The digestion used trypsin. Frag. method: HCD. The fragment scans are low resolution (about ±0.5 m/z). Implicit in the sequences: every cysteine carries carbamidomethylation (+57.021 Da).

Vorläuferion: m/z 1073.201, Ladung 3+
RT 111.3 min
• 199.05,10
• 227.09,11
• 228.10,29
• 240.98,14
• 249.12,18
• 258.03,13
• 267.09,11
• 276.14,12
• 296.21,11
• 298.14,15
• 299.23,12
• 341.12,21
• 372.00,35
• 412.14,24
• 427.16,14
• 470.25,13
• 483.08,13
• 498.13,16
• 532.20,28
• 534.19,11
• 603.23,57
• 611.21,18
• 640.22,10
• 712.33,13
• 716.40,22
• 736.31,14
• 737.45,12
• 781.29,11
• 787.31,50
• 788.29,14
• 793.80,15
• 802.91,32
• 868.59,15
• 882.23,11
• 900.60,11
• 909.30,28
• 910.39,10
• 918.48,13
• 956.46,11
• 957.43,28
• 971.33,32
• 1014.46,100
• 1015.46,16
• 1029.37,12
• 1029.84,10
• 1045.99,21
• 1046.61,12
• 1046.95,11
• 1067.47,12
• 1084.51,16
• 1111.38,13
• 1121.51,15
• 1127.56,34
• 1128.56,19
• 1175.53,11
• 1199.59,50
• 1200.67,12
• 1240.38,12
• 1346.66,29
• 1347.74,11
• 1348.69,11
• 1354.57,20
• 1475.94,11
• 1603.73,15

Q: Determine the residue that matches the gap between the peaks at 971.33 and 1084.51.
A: gap=113.18; residue=leucine or isoleucine (L/I); residue mass=113.08

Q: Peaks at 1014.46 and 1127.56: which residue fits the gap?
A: Gap of 113.10 observed, consistent with residue mass 113.08 for leucine or isoleucine (L/I).

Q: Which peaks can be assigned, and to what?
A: y3 +HES at 372.00; y4 +C at 532.20; y5 +A at 603.23; y6 +I at 716.40; y7 +A at 787.31; y9 +GL at 957.43; y10 +G at 1014.46; y11 +I at 1127.56; y13 +NL at 1354.57; b4 at 470.25; b9 at 971.33; b10 +L at 1084.51; b11 +D at 1199.59; b12 +F at 1346.66; b14 +QE at 1603.73; b18²⁺ at 1045.99; y7 isotope at 788.29; y10 isotope at 1015.46; y11 isotope at 1128.56; b11 isotope at 1200.67; b12 isotope at 1347.74

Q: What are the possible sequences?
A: KLDLNSDGQLDFQEFLNLIGGLAIACHES 99%

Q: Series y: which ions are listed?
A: y3, y4, y5, y6, y7, y9, y10, y11 and y13.

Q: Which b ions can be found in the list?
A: b4, b9, b10, b11, b12, b14 and b18.

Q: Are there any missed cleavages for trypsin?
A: Missed cleavages: 1; C-terminal to K1.